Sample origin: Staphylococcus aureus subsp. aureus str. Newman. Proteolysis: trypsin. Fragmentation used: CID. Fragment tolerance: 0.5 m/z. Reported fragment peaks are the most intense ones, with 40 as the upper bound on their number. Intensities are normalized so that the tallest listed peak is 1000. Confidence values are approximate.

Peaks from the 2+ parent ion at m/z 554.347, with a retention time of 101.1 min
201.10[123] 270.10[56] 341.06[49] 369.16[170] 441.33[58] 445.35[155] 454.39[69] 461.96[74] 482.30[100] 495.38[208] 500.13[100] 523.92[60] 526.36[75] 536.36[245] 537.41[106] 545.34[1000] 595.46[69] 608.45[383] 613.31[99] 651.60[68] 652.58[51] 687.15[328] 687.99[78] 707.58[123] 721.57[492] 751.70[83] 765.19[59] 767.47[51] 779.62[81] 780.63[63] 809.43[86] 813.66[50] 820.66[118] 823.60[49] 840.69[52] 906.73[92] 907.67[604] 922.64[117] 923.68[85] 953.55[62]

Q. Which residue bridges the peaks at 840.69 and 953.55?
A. The spacing comes out at 112.86. That corresponds to leucine or isoleucine (L/I), residue mass 113.08.

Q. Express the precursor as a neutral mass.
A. The m/z less the proton mass (1.00728), all multiplied by 2, is 1106.679 Da.

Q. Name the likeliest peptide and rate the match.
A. {"AESVLINLLK(+8)": "99%"}

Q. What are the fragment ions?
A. [(495.38, "y4"), (608.45, "y5"), (721.57, "y6"), (820.66, "y7"), (907.67, "y8"), (454.39, "y8 2+"), (201.10, "b2"), (613.31, "b6"), (840.69, "b8"), (953.55, "b9"), (445.35, "y8-H2O 2+"), (270.10, "b3-H2O"), (369.16, "b4-H2O"), (482.30, "b5-H2O"), (595.46, "b6-H2O"), (823.60, "b8-NH3"), (545.34, "precursor-H2O 2+")]

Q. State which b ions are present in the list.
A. b2, b6, b8 and b9.

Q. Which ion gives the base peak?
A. The peak at m/z 545.34 is precursor-H2O 2+: the whole peptide after loss of water.

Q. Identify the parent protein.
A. PhoH-like protein (phoH, A0A0H3KCZ9), residues 55 to 64.

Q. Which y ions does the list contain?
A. y4, y5, y6, y7 and y8.